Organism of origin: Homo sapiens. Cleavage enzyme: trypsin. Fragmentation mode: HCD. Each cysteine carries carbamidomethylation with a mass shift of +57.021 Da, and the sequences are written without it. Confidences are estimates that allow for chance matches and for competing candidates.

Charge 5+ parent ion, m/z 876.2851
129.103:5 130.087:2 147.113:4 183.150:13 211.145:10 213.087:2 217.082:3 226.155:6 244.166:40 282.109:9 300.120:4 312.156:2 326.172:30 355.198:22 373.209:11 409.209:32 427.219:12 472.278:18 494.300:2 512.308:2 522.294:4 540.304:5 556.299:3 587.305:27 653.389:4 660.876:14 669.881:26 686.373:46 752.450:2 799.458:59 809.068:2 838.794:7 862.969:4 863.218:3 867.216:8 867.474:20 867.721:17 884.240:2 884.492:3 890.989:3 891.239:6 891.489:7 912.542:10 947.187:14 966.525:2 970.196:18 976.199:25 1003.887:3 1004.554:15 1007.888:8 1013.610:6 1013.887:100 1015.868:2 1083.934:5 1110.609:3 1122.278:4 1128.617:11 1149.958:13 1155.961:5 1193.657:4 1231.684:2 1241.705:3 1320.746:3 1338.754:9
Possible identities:
1. NREPVQLETLSIRGNNIRYFILPDSLPLDTLLVDVEPK	fairly high, 90%
Mods: none
Molecular formula: C197H322N52O60
Monoisotopic mass: 4376.3744 Da
Protein: Small nuclear ribonucleoprotein Sm D1 (SNRPD1, P62314)
Residues: 49-86
Organism: Homo sapiens
Residues whose order the peaks leave open: N1-I21, L22-D24
Fragment annotation: y1-H2O at 129.103, y1-NH3 at 130.087, y1 at 147.113, int. LP-CO at 183.150, int. LP at 211.145, int. PD at 213.087, int. DT at 217.082, y2-H2O at 226.155, y2 at 244.166, int. PDS-H2O at 282.109, int. PDS at 300.120, int. EPV at 326.172, y3-H2O at 355.198, y3 at 373.209, int. PLDT at 427.219, y4 at 472.278, int. PLDTL at 540.304, y10-NH3(2+) at 556.299, y5 at 587.305, int. PLDTLL at 653.389, y12-H2O(2+) at 660.876, y12(2+) at 669.881, y6 at 686.373, y7 at 799.458, b21(3+) at 838.794, y16-NH3(2+) at 867.474, y8 at 912.542, b24(3+) at 947.187, b25(3+) at 976.199, b26(3+) at 1013.887, b28(3+) at 1083.934, y10-H2O at 1110.609, b29(3+) at 1122.278, y10 at 1128.617, b30(3+) at 1155.961, b31(3+) at 1193.657, y11 at 1241.705, y12-H2O at 1320.746, y12 at 1338.754